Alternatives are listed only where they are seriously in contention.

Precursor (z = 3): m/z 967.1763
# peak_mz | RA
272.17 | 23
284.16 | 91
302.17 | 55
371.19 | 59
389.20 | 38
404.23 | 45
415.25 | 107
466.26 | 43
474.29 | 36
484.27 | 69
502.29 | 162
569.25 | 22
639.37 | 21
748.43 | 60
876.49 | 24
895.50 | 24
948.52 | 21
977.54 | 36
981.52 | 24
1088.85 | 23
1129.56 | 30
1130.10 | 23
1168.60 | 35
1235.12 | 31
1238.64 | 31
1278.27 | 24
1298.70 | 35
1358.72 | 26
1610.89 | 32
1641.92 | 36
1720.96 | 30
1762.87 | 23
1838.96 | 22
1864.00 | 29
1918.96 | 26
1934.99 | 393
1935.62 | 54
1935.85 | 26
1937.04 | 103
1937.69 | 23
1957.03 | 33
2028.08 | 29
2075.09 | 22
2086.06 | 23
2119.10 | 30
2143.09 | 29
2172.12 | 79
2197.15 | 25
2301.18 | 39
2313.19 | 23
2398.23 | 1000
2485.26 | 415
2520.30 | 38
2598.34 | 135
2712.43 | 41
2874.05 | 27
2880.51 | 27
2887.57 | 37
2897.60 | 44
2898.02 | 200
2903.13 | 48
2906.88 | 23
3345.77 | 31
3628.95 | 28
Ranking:
1. STILSPEGSAQFAAQIFGLNNHLVWAK [0.90]
PTMs: none
Formula: C133H203N35O38
Calculated monoisotopic mass: 2898.5028 Da
Share of listed intensity explained: 54%
Cleavages seen: 11 of 26
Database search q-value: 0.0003
From protein: Bifunctional phosphoribosylaminoimidazole carboxylase/phosphoribosylaminoimidazole succinocarboxamide synthetase (Paics, Q9DCL9)
Taxon: Mus musculus
What each peak is:
mz,ion
404.23,y3
981.52,y8
1298.70,y11
1610.89,y14
1957.03,y17
2028.08,y18
2172.12,y20
2301.18,y21
2398.23,y22
2485.26,y23
2598.34,y24
302.17,b3
415.25,b4
502.29,b5
284.16,b3-H2O
484.27,b5-H2O
474.29,a5

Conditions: Material from Mus musculus was analysed. The proteins had been digested by trypsin. Note that the instrument was timsTOF Pro. The software merged each recognised isotope cluster into one peak at charge 1.